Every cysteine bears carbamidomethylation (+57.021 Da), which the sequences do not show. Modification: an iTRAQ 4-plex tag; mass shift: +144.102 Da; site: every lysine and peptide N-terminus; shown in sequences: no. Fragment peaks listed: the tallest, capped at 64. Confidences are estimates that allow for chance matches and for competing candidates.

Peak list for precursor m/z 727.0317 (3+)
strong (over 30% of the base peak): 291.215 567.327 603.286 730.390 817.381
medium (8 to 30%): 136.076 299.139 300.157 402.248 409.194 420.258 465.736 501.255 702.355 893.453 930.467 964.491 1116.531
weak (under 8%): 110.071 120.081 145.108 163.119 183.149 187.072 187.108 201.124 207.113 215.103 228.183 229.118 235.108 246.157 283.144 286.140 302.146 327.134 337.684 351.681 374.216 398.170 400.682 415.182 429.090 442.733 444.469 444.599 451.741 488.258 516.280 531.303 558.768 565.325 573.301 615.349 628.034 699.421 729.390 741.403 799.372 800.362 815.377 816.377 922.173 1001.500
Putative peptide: TQNDVDIADVAYYFEK (0.99)
Modifications: only the fixed ones
Elemental formula: C93[13C]6H147N21[15N]2O32
Theoretical neutral mass: 2178.0724 Da
Mass error: +0.4 ppm
Share of listed intensity explained: 82%
Source protein: Epithelial cell adhesion molecule (EPCAM, P16422)
Order not fixed by the main ion series: none
Annotated peaks: 291.215 [y1 +K], 420.258 [y2 +E], 567.327 [y3 +F], 730.390 [y4 +Y], 893.453 [y5 +Y], 964.491 [y6 +A], 246.157 [b1 +T], 374.216 [b2 +Q], 488.258 [b3 +N], 603.286 [b4 +D], 702.355 [b5 +V], 817.381 [b6 +D], 930.467 [b7 +I], 1001.500 [b8 +A], 1116.531 [b9 +D], 402.248 [y2-H2O], 799.372 [b6-H2O], 800.362 [b6-NH3], 187.072 [internal-AD], 187.108 [internal-DV-CO], 201.124 [internal-DI-CO], 207.113 [internal-AY-CO], 215.103 [internal-DV], 229.118 [internal-DI], 235.108 [internal-AY], 286.140 [internal-ADV], 299.139 [internal-YY-CO], 300.157 [internal-DIA], 327.134 [internal-YY], 398.170 [internal-AYY], 415.182 [internal-DIAD], 120.081 [immonium F], 136.076 [immonium Y], 145.108 [whole tag]

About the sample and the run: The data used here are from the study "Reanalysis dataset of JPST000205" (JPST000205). The sample was obtained from Homo sapiens. Digested with trypsin. MS/MS acquired on LTQ Orbitrap Velos.